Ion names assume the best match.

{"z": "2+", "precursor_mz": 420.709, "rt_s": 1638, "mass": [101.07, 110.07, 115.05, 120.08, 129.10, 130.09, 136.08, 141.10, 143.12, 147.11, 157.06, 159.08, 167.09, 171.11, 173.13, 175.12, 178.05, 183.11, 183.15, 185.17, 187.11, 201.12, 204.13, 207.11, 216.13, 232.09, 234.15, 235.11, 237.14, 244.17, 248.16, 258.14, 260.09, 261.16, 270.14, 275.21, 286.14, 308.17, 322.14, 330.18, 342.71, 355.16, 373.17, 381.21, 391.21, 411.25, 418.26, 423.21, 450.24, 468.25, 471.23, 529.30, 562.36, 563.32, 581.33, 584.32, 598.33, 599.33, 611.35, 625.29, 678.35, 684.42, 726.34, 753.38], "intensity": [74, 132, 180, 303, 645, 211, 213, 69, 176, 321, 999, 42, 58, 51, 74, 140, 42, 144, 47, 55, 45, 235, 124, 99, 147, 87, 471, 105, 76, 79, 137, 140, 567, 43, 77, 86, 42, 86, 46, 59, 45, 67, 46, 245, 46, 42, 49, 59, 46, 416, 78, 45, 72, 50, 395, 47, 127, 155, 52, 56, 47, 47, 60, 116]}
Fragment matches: y1+ = 147.11, y2+ = 234.15, y3+ = 381.21, y4+ = 468.25, y5+ = 581.33, y6+ = 753.38, b2+ = 260.09, b3+ = 373.17, y1-H2O+ = 129.10, y1-NH3+ = 130.09, y2-H2O+ = 216.13, y4-H2O+ = 450.24, y5-H2O+ = 563.32, b3-H2O+ = 355.16, a2+ = 232.09, internal-SFS = 322.14, immonium F = 120.08
Likeliest peptide: SD[Carbamidomethyl]LSFSK - 65%; alternatively [Carbamidomethyl]-SDLSFSK - 25%
From protein: Beta-2-microglobulin (B2M, P30441)

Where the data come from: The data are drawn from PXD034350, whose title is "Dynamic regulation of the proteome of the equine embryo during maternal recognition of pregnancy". Biological source: Equus caballus. The sample: material: embryo (conceptus). Protein cleavage by trypsin. These are HCD spectra acquired on Q Exactive HF.